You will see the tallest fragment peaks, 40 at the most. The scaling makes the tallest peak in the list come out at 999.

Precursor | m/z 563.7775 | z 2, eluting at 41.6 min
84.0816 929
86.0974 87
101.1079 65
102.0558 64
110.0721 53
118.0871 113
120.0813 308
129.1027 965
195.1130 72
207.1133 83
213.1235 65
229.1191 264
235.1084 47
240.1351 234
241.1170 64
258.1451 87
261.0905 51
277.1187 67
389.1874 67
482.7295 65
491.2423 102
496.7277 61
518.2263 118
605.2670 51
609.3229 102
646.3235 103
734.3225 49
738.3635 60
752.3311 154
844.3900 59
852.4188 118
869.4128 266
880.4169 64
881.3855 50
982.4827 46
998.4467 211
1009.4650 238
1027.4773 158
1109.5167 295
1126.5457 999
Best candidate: KEMEKSFEV (0.99)
Mods: none | Chemical formula: C49H79N11O17S | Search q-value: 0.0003 | Observed mass: 1125.540 Da | Order not shown by the fragments: S6-F7
Ions assigned: 118.09: y1, 609.32: y5, 738.36: y6, 869.41: y7, 998.45: y8, 258.15: b2, 389.19: b3, 518.23: b4, 646.32: b5, 880.42: b7, 1009.47: b8, 229.12: y2-H2O, 240.14: b2-H2O, 241.12: b2-NH3, 496.73: b8-NH3²⁺, 101.11: a1, 1126.55: p, 84.08: K-NH3 immonium, 102.06: E immonium, 120.08: F immonium

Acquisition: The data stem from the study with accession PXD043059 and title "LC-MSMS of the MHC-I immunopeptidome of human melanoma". The sample under study is from Homo sapiens. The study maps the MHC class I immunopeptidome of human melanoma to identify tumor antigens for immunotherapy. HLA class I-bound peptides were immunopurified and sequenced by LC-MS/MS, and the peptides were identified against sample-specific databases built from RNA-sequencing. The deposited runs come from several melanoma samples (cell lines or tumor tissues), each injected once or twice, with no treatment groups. Recorded for this sample: extract: MHC class I immunoprecipitated peptides. Note that the peptides were measured with no protease digestion. Spectra from orbitrap.